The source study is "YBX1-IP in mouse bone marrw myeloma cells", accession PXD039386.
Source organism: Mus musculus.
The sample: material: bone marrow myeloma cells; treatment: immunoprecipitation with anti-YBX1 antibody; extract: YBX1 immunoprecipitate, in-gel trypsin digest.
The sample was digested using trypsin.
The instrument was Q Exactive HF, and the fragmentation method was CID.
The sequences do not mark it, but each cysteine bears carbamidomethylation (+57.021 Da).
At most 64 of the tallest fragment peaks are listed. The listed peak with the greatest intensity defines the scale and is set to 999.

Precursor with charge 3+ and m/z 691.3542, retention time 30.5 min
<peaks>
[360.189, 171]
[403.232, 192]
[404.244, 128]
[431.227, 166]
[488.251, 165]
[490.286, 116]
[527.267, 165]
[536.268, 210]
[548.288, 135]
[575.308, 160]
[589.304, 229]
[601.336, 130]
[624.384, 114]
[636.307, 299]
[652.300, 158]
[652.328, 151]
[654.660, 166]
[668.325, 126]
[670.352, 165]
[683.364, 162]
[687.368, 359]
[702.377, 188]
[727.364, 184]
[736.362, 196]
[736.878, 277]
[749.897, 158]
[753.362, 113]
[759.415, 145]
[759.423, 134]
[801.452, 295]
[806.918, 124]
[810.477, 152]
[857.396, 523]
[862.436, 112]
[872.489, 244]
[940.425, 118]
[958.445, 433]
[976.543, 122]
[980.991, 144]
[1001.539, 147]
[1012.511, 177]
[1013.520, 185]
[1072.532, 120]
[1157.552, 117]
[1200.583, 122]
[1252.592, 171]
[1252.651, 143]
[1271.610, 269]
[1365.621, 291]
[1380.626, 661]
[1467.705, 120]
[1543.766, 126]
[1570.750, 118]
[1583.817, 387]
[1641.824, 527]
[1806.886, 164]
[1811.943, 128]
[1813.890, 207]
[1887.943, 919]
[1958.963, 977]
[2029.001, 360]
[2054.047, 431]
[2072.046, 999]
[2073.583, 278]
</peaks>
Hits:
1) LAT[Dehydrated]YGITVAELTGDHQLCK [75%]
2) LATYGIT[Dehydrated]VAELTGDHQLCK [5%]
Protein match: U5 small nuclear ribonucleoprotein 200 kDa helicase (Snrnp200, Q6P4T2)
Measured neutral mass: 2071.041 Da
Fragment assignments, taking the likeliest candidate:
<peaks>
[360.189, 171] (?)
[403.232, 192] (a4)
[404.244, 128] (?)
[431.227, 166] (b4)
[488.251, 165] (b5)
[490.286, 116] (?)
[527.267, 165] (y9-H2O++)
[536.268, 210] (y9++)
[548.288, 135] (y4)
[575.308, 160] (?)
[589.304, 229] (?)
[601.336, 130] (b6)
[624.384, 114] (?)
[636.307, 299] (y11++)
[652.300, 158] (?)
[652.328, 151] (?)
[654.660, 166] (?)
[668.325, 126] (y5-NH3)
[670.352, 165] (?)
[683.364, 162] (?)
[687.368, 359] (?)
[702.377, 188] (b7)
[727.364, 184] (y13-H2O++)
[736.362, 196] (y13++)
[736.878, 277] (?)
[749.897, 158] (?)
[753.362, 113] (?)
[759.415, 145] (?)
[759.423, 134] (?)
[801.452, 295] (b8)
[806.918, 124] (?)
[810.477, 152] (?)
[857.396, 523] (y7)
[862.436, 112] (?)
[872.489, 244] (b9)
[940.425, 118] (y8-H2O)
[958.445, 433] (y8)
[976.543, 122] (?)
[980.991, 144] (?)
[1001.539, 147] (b10)
[1012.511, 177] (?)
[1013.520, 185] (?)
[1072.532, 120] (?)
[1157.552, 117] (?)
[1200.583, 122] (y10)
[1252.592, 171] (?)
[1252.651, 143] (?)
[1271.610, 269] (y11)
[1365.621, 291] (?)
[1380.626, 661] (?)
[1467.705, 120] (?)
[1543.766, 126] (?)
[1570.750, 118] (?)
[1583.817, 387] (?)
[1641.824, 527] (y15)
[1806.886, 164] (?)
[1811.943, 128] (?)
[1813.890, 207] (?)
[1887.943, 919] (y17)
[1958.963, 977] (y18)
[2029.001, 360] (?)
[2054.047, 431] (?)
[2072.046, 999] (p)
[2073.583, 278] (?)
</peaks>